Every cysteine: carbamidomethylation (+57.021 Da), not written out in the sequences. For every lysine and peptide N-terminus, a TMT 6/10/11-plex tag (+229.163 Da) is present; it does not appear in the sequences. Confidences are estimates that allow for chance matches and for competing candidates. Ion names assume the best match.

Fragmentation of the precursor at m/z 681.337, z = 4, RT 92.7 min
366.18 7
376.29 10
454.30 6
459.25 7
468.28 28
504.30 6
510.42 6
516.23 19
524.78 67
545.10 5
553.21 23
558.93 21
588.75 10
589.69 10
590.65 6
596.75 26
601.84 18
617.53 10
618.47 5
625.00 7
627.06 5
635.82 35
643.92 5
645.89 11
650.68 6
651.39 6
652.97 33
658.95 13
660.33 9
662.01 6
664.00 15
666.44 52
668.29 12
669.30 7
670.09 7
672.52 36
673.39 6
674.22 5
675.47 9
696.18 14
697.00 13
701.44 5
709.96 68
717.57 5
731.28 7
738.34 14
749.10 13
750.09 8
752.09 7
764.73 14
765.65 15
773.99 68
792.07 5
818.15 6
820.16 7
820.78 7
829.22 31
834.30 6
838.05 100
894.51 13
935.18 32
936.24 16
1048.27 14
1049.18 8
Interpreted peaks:
* 376.29 = y1
* 601.84 = y8 2+
* 666.44 = y9 2+
* 709.96 = y10 2+
* 773.99 = y11 2+
* 516.23 = y11 3+
* 838.05 = y12 2+
* 558.93 = y12 3+
* 894.51 = y13 2+
* 596.75 = y13 3+
* 749.10 = b4
* 935.18 = b5
* 1048.27 = b6
* 524.78 = b6 2+
* 696.18 = b9 2+
* 764.73 = y11-H2O 2+
* 750.09 = b4 isotope
* 936.24 = b5 isotope
* 1049.18 = b6 isotope
Sequence: EFENWLQQSENELDSMHK
How sure: 99%
Mods: only the fixed ones | Molecular formula: C113[13C]8H182N28[15N]2O39S | Calculated mass: 2721.3110 Da | Bond coverage: 8 of 17 | From protein: Microtubule-actin cross-linking factor 1, isoforms 1/2/3/4 (Macf1, Q9QXZ0) | Species: Mus musculus | Neutral mass: 2721.319 Da | Order taken from the database: E1-N4, N11-H17

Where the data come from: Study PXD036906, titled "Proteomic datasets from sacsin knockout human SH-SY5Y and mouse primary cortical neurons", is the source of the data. The sample under study is from Mus musculus. Enzymatic digestion was performed using trypsin. Fragmentation | CID. MS2 resolution: low (0.5 m/z tolerance).